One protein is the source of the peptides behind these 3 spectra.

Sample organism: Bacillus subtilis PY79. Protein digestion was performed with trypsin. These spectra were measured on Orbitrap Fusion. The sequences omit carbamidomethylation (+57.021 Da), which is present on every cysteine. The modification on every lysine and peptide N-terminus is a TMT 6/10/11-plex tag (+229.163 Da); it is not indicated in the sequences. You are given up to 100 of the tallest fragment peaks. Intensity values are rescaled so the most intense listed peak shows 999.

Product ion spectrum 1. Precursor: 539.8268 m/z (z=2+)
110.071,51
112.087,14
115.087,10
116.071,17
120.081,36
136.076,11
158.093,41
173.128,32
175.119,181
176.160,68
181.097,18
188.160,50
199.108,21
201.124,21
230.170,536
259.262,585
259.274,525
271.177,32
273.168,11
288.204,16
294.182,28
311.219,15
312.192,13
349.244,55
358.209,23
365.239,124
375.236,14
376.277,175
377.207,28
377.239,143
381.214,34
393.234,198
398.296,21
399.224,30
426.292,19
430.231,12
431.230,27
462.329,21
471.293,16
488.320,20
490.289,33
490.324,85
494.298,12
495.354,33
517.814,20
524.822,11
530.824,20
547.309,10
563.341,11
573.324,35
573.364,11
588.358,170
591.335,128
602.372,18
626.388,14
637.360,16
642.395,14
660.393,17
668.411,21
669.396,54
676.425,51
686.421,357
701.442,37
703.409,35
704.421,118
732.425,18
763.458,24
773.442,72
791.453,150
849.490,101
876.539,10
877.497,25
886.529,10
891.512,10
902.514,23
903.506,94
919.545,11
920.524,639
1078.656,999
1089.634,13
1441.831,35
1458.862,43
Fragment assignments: 175.119 y1 +R; 288.204 y2 +L; 375.236 y3 +S; 488.320 y4 +L; 686.421 y6 +PT; 393.234 b1 +Y; 490.289 b2 +P; 591.335 b3 +T; 704.421 b4 +L; 791.453 b5 +S; 158.093 y1-17; 271.177 y2-17; 358.209 y3-17; 471.293 y4-17; 668.411 y6-18; 669.396 y6-17; 573.324 b3-18; 773.442 b5-18; 886.529 b6-18; 365.239 a1; 563.341 a3; 676.425 a4; 763.458 a5; 530.824 precursor-18^2; 294.182 int PTL-18; 312.192 int PTL; 399.224 int PTLS; 112.087 immonium R-17; 136.076 immonium Y; 230.170 tag ion
Leading candidate: YPTLSLR (confidence 0.99)

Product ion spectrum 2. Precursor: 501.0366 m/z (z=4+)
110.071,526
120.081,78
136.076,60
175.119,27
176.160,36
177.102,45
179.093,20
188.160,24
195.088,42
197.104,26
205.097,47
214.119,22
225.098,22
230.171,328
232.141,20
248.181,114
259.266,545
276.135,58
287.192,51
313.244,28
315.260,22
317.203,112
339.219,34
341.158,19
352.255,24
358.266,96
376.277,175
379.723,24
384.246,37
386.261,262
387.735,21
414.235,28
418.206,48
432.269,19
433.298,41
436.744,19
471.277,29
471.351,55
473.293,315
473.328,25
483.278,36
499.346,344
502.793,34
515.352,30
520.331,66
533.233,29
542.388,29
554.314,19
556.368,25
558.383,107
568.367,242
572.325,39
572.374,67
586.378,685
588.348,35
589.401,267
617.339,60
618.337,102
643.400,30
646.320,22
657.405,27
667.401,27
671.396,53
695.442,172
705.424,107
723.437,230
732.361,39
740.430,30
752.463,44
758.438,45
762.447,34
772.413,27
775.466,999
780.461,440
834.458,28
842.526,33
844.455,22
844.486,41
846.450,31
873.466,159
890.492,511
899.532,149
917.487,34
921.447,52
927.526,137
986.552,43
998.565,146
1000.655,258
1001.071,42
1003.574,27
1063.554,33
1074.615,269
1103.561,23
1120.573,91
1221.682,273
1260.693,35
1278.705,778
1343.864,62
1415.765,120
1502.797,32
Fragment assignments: 376.277 y1 +K; 589.401 y3 +GR; 775.466 y5 +GE; 890.492 y6 +D; 1003.574 y7 +L; 1074.615 y8 +A; 1221.682 y9 +F; 1278.705 y10 +G; 1415.765 y11 +H; 1502.797 y12 +S; 572.325 y14^3 +VL; 287.192 b1 +G; 386.261 b2 +V; 499.346 b3 +L; 586.378 b4 +S; 723.437 b5 +H; 780.461 b6 +G; 927.526 b7 +F; 998.565 b8 +A; 515.352 y2-17; 572.374 y3-17; 758.438 y5-17; 379.723 y5-17^2; 873.466 y6-17; 436.744 y6-18^2; 986.552 y7-17; 1260.693 y10-18; 568.367 b4-18; 705.424 b5-18; 762.447 b6-18; 358.266 a2; 471.351 a3; 558.383 a4; 695.442 a5; 752.463 a6; 899.532 a7; 1001.071 precursor^2; 177.102 int GF-28; 195.088 int HG; 197.104 int SH-28; 205.097 int GF; 225.098 int SH; 276.135 int GFA; 110.071 immonium H; 120.081 immonium F; 230.171 tag ion
Leading candidate: GVLSHGFALDGEGRK (confidence 0.99)

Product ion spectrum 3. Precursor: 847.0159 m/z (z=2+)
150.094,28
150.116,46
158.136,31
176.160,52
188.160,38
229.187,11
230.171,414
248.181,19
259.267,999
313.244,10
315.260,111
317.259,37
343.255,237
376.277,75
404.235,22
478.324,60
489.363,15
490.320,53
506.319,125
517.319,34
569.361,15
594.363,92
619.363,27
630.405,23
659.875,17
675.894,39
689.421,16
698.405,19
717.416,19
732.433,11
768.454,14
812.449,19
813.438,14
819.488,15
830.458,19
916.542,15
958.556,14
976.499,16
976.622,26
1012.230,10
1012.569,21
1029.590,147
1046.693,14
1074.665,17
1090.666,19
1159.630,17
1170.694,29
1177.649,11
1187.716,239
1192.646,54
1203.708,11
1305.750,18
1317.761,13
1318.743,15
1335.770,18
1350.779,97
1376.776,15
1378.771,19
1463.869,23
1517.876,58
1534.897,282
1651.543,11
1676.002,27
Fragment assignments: 376.277 y1 +K; 490.320 y2 +N; 619.363 y3 +E; 976.622 y4 +K; 1090.666 y5 +N; 1187.716 y6 +P; 594.363 y6^2; 1350.779 y7 +Y; 675.894 y7^2; 343.255 b1 +L; 506.319 b2 +Y; 717.416 b4 +PN; 1074.665 b5 +K; 1203.708 b6 +E; 1317.761 b7 +N; 1170.694 y6-17; 315.260 a1; 478.324 a2; 689.421 a4; 569.361 int PNK; 698.405 int PNKE; 812.449 int PNKEN; 230.171 tag ion
Leading candidate: LYPNKENK (confidence 0.99)

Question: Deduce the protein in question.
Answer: Isoleucine--tRNA ligase (ileS, Q45477).

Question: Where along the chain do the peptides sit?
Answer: GVLSHGFALDGEGRK (580-594), LYPNKENK (832-839), YPTLSLR (904-910).

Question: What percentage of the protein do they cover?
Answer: Of the 921 residues in the protein, the peptides cover 30, or 3%.